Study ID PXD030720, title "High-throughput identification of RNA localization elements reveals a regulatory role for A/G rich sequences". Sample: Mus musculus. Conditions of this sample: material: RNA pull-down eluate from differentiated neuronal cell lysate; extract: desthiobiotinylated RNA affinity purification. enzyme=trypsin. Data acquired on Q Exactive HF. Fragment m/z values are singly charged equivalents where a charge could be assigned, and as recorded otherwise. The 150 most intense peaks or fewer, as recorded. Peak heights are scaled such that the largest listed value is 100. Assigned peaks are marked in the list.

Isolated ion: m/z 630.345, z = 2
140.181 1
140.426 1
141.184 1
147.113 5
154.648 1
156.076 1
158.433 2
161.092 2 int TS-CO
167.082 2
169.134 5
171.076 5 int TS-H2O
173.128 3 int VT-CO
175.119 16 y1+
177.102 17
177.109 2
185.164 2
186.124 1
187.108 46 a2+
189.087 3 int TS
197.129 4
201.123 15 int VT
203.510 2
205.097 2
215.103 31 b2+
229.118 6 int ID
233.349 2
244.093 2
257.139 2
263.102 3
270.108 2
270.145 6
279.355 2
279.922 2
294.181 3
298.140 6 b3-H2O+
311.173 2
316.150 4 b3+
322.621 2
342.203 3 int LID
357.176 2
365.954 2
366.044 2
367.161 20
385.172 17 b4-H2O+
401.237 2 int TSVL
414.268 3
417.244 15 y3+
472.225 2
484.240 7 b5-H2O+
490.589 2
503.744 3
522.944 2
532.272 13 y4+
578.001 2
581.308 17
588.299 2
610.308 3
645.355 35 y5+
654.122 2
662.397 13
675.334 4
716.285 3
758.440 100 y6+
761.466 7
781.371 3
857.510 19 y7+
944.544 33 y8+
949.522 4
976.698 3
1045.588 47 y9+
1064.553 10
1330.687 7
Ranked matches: {"DVTSVLIDLER": "almost certain, 99%"}
Elemental formula: C54H94N14O20; Calculated monoisotopic mass: 1258.6769 Da; Backbone bonds with an ion: 8 of 10; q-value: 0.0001; Protein's organism: Mus musculus; Precursor neutral mass: 1258.675 Da; Residues the ladder does not order: D1-V2, L9-E10